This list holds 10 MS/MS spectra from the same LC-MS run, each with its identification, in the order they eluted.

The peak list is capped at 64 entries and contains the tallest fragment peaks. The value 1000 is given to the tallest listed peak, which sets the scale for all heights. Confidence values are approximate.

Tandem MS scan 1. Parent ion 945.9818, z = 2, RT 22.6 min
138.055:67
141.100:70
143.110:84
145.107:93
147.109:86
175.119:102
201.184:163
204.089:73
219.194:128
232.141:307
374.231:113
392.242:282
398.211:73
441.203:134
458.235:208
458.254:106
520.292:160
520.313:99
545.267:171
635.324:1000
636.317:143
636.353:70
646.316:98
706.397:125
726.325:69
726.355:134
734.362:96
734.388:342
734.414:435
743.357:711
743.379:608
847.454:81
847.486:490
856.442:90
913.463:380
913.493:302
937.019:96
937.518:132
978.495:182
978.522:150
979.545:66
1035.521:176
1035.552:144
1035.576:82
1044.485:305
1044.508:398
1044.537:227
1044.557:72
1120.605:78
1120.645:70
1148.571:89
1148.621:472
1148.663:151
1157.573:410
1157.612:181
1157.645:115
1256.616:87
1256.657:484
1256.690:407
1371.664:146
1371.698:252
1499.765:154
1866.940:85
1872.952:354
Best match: [iTRAQ8plex]-SQDVIMGLPTSPEGR (prob. 0.99)
Monoisotopic mass: 1889.9824 Da
Cleavages seen: 13 of 14
Fragment annotation: 175.119 y1; 232.141 y2; 392.242 b1; 441.203 y4-NH3; 458.235 y4; 520.313 b2; 545.267 y5; 635.324 b3; 636.317 b3 isotope; 646.316 y6; 706.397 a4; 726.355 y7-NH3; 734.388 b4; 743.379 y7; 847.486 b5; 856.442 y8; 913.463 y9; 937.019 precursor-H2O++; 937.518 precursor-NH3++; 978.522 b6; 1035.552 b7; 1044.508 y10; 1120.645 a8; 1148.621 b8; 1157.612 y11; 1256.657 y12; 1371.698 y13; 1499.765 y14

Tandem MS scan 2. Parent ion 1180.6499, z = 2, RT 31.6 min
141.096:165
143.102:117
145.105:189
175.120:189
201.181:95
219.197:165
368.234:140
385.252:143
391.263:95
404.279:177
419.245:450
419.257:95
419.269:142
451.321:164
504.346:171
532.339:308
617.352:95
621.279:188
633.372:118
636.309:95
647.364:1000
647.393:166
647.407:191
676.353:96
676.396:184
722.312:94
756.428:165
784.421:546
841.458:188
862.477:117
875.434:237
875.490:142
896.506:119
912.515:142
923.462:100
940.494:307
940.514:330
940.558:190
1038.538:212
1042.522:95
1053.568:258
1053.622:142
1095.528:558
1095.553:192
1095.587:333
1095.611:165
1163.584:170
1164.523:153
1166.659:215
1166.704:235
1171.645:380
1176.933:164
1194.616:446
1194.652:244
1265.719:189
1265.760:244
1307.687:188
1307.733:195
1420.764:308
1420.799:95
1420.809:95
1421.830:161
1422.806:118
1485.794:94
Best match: [iTRAQ8plex]-NLDHGVLLVGYGAAGYAPIR (prob. 0.99)
Monoisotopic mass: 2359.2955 Da
Cleavages seen: 14 of 19
Taxon: Arachis hypogaea
Fragment annotation: 175.120 y1; 368.234 y3-NH3; 385.252 y3; 391.263 a1; 419.257 b1; 504.346 a2; 532.339 b2; 647.364 b3; 676.396 y6; 756.428 a4; 784.421 b4; 841.458 b5; 862.477 b15-H2O++; 875.490 y9; 912.515 a6; 923.462 b6-NH3; 940.514 b6; 1038.538 y10; 1053.622 b7; 1095.553 y11; 1166.704 b8; 1171.645 precursor-H2O++; 1194.616 y12; 1265.760 b9; 1307.733 y13; 1420.799 y14; 1485.794 b11

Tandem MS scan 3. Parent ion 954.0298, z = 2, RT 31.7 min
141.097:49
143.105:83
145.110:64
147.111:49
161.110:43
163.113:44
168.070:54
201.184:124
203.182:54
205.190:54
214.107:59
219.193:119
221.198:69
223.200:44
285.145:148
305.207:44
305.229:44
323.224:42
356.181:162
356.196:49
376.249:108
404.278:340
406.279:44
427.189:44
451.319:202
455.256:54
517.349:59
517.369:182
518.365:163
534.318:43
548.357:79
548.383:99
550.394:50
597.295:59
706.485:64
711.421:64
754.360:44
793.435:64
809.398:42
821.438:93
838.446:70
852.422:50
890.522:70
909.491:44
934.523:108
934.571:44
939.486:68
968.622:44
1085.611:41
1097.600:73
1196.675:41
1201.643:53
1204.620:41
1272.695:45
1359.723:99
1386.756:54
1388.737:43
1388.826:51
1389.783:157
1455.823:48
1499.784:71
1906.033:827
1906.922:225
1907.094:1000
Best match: [iTRAQ8plex]-AASTWLYVYPK[iTRAQ8plex] (prob. 0.90)
Monoisotopic mass: 1906.0814 Da
Cleavages seen: 9 of 10
Fragment annotation: 305.207 tag ion; 376.249 b1; 451.319 y1; 534.318 b3; 548.383 y2; 711.421 y3; 821.438 b5; 934.523 b6; 1097.600 b7; 1196.675 b8; 1272.695 y7; 1359.723 b9; 1907.094 precursor

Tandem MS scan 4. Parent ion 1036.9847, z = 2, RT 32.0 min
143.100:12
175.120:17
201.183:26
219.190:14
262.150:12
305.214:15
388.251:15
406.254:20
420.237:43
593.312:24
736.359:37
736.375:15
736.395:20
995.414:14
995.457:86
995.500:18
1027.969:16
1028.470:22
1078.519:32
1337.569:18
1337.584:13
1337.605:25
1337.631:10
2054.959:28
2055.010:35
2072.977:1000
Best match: [iTRAQ8plex]-TTNDINDSWESMISR (prob. 0.90)
Monoisotopic mass: 2071.9787 Da
Cleavages seen: 6 of 14
Taxon: Arachis hypogaea
Fragment annotation: 175.120 y1; 262.150 y2; 305.214 tag ion; 406.254 b1; 593.312 y5; 736.375 b4; 995.457 y8; 1027.969 precursor-H2O++; 1028.470 precursor-NH3++; 1078.519 b7; 1337.605 y11; 2072.977 precursor

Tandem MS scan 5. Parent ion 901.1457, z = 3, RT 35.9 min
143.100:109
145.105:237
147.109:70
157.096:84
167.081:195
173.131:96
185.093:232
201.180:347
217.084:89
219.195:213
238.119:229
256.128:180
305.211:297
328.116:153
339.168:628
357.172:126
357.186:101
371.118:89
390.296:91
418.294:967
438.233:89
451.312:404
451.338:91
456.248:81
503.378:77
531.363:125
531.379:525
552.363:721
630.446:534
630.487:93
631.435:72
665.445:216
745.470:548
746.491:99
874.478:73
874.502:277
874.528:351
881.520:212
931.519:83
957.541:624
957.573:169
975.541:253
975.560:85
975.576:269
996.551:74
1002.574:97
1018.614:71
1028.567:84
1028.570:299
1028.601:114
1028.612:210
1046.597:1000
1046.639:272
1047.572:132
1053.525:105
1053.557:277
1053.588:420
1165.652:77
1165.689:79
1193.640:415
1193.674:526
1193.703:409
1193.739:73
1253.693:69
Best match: [iTRAQ8plex]-ILVDETAFPSATVGDSEITK[iTRAQ8plex] (prob. 0.99)
Monoisotopic mass: 2700.4683 Da
Cleavages seen: 14 of 19
Fragment annotation: 157.096 int VG; 167.081 int PS-H2O; 185.093 int PS; 217.084 int SE; 238.119 int PSA-H2O; 256.128 int PSA; 305.211 tag ion; 357.172 int PSAT; 390.296 a1; 418.294 b1; 451.312 y1; 456.248 int PSATV; 503.378 a2; 531.379 b2; 552.363 y2; 630.446 b3; 665.445 y3; 745.470 b4; 874.528 b5; 881.520 y5; 957.541 b6-H2O; 975.560 b6; 996.551 y6; 1018.614 a7; 1028.601 b7-H2O; 1046.597 b7; 1193.674 b8; 1253.693 y9

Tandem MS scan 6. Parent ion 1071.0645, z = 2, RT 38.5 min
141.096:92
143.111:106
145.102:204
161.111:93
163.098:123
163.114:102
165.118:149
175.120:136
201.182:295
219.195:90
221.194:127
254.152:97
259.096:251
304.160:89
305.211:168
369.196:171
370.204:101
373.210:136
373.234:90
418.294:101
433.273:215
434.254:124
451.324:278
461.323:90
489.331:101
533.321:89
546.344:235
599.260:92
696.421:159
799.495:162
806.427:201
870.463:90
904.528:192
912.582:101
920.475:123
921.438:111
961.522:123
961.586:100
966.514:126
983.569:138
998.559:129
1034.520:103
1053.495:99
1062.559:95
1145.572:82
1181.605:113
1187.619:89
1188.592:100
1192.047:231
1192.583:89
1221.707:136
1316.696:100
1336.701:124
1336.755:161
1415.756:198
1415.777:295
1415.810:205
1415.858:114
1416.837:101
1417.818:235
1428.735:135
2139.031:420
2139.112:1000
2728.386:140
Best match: [iTRAQ8plex]-ELSGNDIFGPPPEIVPR (prob. 0.90)
Monoisotopic mass: 2140.1471 Da
Cleavages seen: 6 of 16
Fragment annotation: 175.120 y1; 305.211 tag ion; 434.254 b1; 904.528 y8; 920.475 b6; 961.522 y9; 1062.559 precursor-NH3++; 1221.707 y11; 1316.696 b10-H2O; 1336.701 y12

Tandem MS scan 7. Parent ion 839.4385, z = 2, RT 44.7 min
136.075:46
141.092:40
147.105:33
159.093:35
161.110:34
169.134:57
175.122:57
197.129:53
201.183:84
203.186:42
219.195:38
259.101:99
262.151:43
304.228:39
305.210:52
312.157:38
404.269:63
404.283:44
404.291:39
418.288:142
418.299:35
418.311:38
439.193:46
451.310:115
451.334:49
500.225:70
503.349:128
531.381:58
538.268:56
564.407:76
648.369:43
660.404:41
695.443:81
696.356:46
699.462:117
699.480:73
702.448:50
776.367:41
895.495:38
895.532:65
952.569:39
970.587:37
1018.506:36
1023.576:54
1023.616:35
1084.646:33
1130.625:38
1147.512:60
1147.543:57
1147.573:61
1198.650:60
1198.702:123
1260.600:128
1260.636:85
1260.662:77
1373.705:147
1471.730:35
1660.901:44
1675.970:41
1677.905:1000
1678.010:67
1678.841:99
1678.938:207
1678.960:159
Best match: [iTRAQ8plex]-LIEIENNIMER (prob. 0.90)
Monoisotopic mass: 1676.9074 Da
Cleavages seen: 6 of 10
Fragment annotation: 175.122 y1; 305.210 tag ion; 418.299 b1; 531.381 b2; 660.404 b3; 776.367 y6; 1018.506 y8; 1130.625 b7; 1147.543 y9; 1260.636 y10; 1677.905 precursor

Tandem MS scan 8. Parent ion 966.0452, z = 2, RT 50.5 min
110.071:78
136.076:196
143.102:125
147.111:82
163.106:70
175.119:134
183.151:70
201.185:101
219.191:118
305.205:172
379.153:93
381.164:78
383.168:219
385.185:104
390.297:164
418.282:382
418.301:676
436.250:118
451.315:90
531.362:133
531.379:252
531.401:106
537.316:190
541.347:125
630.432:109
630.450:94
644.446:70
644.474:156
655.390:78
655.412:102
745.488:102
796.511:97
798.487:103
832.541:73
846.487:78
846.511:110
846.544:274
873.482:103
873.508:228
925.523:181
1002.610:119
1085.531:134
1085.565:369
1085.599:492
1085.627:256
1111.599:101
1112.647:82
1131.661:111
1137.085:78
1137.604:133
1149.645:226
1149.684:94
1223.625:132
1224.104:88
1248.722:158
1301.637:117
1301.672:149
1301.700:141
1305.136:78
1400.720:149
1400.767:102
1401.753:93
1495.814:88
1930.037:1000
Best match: [iTRAQ8plex]-IIVTDPDSVLNALTR (prob. 0.90)
Monoisotopic mass: 1930.1042 Da
Cleavages seen: 6 of 14
Fragment annotation: 175.119 y1; 390.297 a1; 418.301 b1; 531.379 b2; 630.450 b3; 846.511 b5; 873.508 y8; 1085.599 y10; 1301.672 y12; 1400.720 y13; 1495.814 y14-H2O
Likely also present: [iTRAQ8plex]-ILLTSTSEVYGDPLVHPQPETYWGNVNPIGVR (4+), giving 541.347 y5; 644.474 b3; 655.390 y6; 832.541 b5; 925.523 y9; 1111.599 y10; 1248.722 b9

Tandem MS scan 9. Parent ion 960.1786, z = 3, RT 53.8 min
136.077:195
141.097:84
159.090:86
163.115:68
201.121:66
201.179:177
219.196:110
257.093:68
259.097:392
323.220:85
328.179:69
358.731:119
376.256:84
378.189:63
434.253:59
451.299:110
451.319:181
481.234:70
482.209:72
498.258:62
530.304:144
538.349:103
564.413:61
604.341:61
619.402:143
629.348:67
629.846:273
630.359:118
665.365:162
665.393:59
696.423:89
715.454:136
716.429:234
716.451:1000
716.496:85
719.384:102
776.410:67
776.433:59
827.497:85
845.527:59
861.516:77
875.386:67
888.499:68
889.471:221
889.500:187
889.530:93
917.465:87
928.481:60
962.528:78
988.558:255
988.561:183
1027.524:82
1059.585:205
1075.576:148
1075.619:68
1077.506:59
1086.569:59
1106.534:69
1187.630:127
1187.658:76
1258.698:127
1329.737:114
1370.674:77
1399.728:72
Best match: [iTRAQ8plex]-ALDDGIVAQAALDVFTEEPPAK[iTRAQ8plex] (prob. 0.99)
Monoisotopic mass: 2877.5585 Da
Cleavages seen: 15 of 21
Taxon: Arachis hypogaea
Fragment annotation: 358.731 y4++; 376.256 b1; 451.319 y1; 604.341 b3; 619.402 y3; 716.451 y4; 719.384 b4; 776.410 b5; 827.497 y5-H2O; 845.527 y5; 889.500 b6; 988.561 b7; 1059.585 b8; 1075.576 y7; 1187.658 b9; 1258.698 b10; 1329.737 b11

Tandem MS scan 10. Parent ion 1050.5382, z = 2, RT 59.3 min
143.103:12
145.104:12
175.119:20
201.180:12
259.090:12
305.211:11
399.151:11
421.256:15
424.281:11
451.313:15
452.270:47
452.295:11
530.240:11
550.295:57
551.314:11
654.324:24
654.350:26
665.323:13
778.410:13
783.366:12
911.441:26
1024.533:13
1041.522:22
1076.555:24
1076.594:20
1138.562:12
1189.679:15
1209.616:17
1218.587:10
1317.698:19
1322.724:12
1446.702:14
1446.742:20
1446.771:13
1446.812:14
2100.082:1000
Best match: [iTRAQ8plex]-FSDEQINAILDEVFR (prob. 0.99)
Monoisotopic mass: 2099.0842 Da
Cleavages seen: 12 of 14
Fragment annotation: 175.119 y1; 305.211 tag ion; 421.256 y3; 424.281 a1; 452.270 b1; 550.295 y4; 654.350 b3; 665.323 y5; 778.410 y6; 783.366 b4; 911.441 b5; 1024.533 b6; 1041.522 precursor-H2O++; 1076.555 y9; 1138.562 b7; 1189.679 y10; 1209.616 b8; 1317.698 y11; 1322.724 b9; 1446.771 y12; 2100.082 precursor

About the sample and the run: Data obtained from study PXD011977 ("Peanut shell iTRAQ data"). Taxonomy: Arachis hypogaea. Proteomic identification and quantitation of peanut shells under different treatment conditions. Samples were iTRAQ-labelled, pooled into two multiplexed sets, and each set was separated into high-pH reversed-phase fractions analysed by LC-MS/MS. The sample: run type: fraction series; material: shell; extract: high-pH reversed-phase peptide fraction; itraq channels: mixed treatment conditions. Enzyme used for proteolysis: trypsin. The experiment used TripleTOF 5600 as its mass spectrometer.